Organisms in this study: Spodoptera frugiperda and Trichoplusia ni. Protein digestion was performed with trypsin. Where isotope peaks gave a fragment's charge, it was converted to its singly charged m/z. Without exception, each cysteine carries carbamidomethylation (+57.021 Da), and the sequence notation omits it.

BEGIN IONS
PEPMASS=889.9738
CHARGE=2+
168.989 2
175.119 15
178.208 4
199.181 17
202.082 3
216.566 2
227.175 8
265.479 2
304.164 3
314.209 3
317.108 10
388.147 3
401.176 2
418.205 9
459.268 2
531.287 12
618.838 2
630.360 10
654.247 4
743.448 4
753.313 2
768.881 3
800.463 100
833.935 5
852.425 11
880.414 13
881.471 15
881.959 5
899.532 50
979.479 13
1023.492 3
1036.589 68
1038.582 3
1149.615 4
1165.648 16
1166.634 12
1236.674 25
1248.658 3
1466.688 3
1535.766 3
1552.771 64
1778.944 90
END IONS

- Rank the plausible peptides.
  #1 ILSNDAEHVGLVINER: 0.99

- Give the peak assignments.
  175.12 -> y1 | 199.18 -> a2 | 202.08 -> int SN | 227.18 -> b2 | 304.16 -> y2 | 314.21 -> b3 | 317.11 -> int SND | 388.15 -> int SNDA | 401.18 -> y3-NH3 | 418.21 -> y3 | 531.29 -> y4 | 618.84 -> y11²⁺ | 630.36 -> y5 | 743.45 -> y6 | 800.46 -> y7 | 852.43 -> a8 | 880.41 -> b8 | 881.47 -> prec-NH3²⁺ | 899.53 -> y8 | 979.48 -> b9 | 1036.59 -> y9 | 1165.65 -> y10 | 1236.67 -> y11 | 1248.66 -> b12 | 1535.77 -> y14-NH3 | 1552.77 -> y14 | 1778.94 -> prec